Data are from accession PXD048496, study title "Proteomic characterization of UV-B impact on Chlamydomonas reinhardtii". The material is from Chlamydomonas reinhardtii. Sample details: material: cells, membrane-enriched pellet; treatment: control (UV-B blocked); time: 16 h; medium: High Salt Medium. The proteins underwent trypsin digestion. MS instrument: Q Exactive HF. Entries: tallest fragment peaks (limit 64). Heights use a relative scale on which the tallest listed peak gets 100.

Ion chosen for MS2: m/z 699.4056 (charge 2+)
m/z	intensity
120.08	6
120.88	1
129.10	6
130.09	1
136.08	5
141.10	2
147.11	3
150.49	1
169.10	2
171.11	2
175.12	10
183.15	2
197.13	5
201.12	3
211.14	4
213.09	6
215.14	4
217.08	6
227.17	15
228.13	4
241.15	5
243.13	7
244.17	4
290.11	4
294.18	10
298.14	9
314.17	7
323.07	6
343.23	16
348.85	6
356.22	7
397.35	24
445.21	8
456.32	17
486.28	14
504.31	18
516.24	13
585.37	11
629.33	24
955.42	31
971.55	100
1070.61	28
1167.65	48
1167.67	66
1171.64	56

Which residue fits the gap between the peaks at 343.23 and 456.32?
The difference is 113.09, which corresponds to leucine or isoleucine (L/I), residue mass 113.08.

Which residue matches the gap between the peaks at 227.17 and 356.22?
gap=129.05; residue=glutamate (E); residue mass=129.04

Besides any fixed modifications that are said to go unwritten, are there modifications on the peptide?
Modifications to report: none.

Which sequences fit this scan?
#1 IIEAPAEFALPVK | 0.99

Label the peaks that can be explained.
147.11 -> y1, 343.23 -> y3, 456.32 -> y4, 971.55 -> y9, 486.28 -> y9^2, 1171.64 -> y11, 227.17 -> b2, 356.22 -> b3, 129.10 -> y1-H2O, 130.09 -> y1-NH3, 298.14 -> internal EAP, 314.17 -> internal IEA, 445.21 -> internal PAEF, 516.24 -> internal PAEFA, 629.33 -> internal PAEFAL, 120.08 -> imm F

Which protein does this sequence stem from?
SH2 domain-containing protein (CHLRE_12g489150v5, A0A2K3D274), residues 80 to 92.